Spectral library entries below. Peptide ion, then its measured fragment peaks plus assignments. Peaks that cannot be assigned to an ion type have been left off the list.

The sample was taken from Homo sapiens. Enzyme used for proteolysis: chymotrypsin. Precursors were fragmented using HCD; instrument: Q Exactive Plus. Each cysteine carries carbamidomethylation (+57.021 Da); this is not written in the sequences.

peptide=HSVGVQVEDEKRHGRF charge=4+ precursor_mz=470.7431
m/z: 636.8251 abundance: 100 ann: y10^2
m/z: 587.2905 abundance: 85 ann: y9^2
m/z: 381.1878 abundance: 77 ann: b4
m/z: 480.2556 abundance: 64 ann: b5
m/z: 692.3410 abundance: 60 ann: y11-NH3^2
m/z: 110.0714 abundance: 49 ann: Imm-H
m/z: 522.7691 abundance: 36 ann: y8^2
m/z: 101.0712 abundance: 30 ann: Imm-Q
m/z: 608.3127 abundance: 26 ann: b6
m/z: 465.2574 abundance: 25 ann: y7^2
m/z: 400.7344 abundance: 23 ann: y6^2
m/z: 578.2849 abundance: 19 ann: y9-H2O^2
m/z: 225.0974 abundance: 17 ann: b2
m/z: 462.2408 abundance: 17 ann: b5-H2O
m/z: 700.8544 abundance: 16 ann: y11^2
m/z: 452.2605 abundance: 15 ann: a5
m/z: 363.1768 abundance: 11 ann: b4-H2O
m/z: 102.0551 abundance: 10 ann: Imm-E
m/z: 516.2641 abundance: 9 ann: y4
m/z: 628.3130 abundance: 9 ann: y10-NH3^2
m/z: 691.8539 abundance: 8 ann: y11-H2O^2
m/z: 120.0807 abundance: 8 ann: Imm-F
m/z: 244.1291 abundance: 6 ann: int SVG
m/z: 456.7411 abundance: 5 ann: y7-NH3^2
m/z: 590.3007 abundance: 5 ann: b6-H2O
m/z: 324.1659 abundance: 5 ann: b3
m/z: 379.2061 abundance: 5 ann: y3
m/z: 304.6607 abundance: 4 ann: b6^2
m/z: 627.8198 abundance: 4 ann: y10-H2O^2
Reliability: confident, 99%

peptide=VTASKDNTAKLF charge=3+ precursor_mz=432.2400
m/z: 120.0812 abundance: 100 ann: Imm-F
m/z: 173.1287 abundance: 84 ann: a2
m/z: 166.0866 abundance: 51 ann: y1
m/z: 201.1237 abundance: 40 ann: b2
m/z: 279.1712 abundance: 35 ann: y2
m/z: 183.1125 abundance: 23 ann: b2-H2O
m/z: 547.7969 abundance: 23 ann: y10^2
m/z: 512.2805 abundance: 22 ann: y9^2
m/z: 598.3206 abundance: 22 ann: y11^2
m/z: 676.3745 abundance: 18 ann: y6-NH3
m/z: 407.2658 abundance: 14 ann: y3
Reliability: confident, 99%